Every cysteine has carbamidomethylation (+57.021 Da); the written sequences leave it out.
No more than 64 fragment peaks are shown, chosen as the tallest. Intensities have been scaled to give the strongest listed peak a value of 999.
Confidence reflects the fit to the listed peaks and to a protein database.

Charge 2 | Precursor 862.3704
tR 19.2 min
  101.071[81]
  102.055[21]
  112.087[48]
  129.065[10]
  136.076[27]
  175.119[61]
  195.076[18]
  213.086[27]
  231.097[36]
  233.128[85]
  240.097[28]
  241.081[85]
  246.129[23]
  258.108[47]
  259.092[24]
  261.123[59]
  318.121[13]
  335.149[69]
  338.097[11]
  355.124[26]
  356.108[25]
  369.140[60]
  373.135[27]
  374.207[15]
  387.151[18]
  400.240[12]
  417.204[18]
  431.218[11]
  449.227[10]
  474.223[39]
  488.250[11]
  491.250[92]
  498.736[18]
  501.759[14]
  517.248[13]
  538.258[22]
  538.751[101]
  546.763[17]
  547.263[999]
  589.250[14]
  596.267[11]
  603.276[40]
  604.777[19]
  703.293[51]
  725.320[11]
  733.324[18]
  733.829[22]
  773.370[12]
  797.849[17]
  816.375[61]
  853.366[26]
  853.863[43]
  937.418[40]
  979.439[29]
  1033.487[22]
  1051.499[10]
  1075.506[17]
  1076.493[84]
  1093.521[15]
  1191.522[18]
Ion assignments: 175.119 = y1 | 335.149 = y2 | 491.250 = y3 | 417.204 = y6++ | 498.736 = y7++ | 1093.521 = y8 | 547.263 = y8++ | 604.777 = y9++ | 733.324 = y11++ | 797.849 = y12++ | 259.092 = b2 | 387.151 = b3 | 318.121 = y2-NH3 | 474.223 = y3-NH3 | 589.250 = y4-NH3 | 703.293 = y5-NH3 | 816.375 = y6-NH3 | 979.439 = y7-NH3 | 1075.506 = y8-H2O | 1076.493 = y8-NH3 | 538.258 = y8-H2O++ | 538.751 = y8-NH3++ | 1191.522 = y9-NH3 | 596.267 = y9-NH3++ | 241.081 = b2-H2O | 369.140 = b3-H2O | 102.055 = a1 | 231.097 = a2 | 853.366 = precursor-H2O++ | 853.863 = precursor-NH3++ | 213.086 = internal-DP | 233.128 = internal-PY-CO | 240.097 = internal-EQ-H2O | 258.108 = internal-EQ | 261.123 = internal-PY | 355.124 = internal-QED-H2O | 373.135 = internal-QED | 374.207 = internal-PYL | 488.250 = internal-PYLN | 603.276 = internal-PYLND | 101.071 = Q immonium | 112.087 = R-NH3 immonium | 136.076 = Y immonium | 733.829 = y11++ isotope
Best candidate: EEQEDPYLNDRCR
How sure: 0.99
Mods: only the fixed ones | Monoisotopic mass: 1722.7268 Da | Mass error: -0.3 ppm | Share of listed intensity explained: 91% | Cleavages seen: 10 of 12 | Source protein: Fibulin-1 (FBLN1, A0A3Q2GXX5) | Species: Equus caballus | Neutral mass: 1722.726 Da | Residues the ladder does not order: L8-D10

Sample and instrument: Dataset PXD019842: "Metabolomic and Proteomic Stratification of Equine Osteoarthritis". Species: Equus caballus. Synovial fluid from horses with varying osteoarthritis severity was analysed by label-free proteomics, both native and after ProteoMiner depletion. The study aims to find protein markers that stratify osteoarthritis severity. Sample details: material: synovial fluid; extract: ProteoMiner depleted. The protein sample was treated with trypsin for digestion. The instrument was Q Exactive.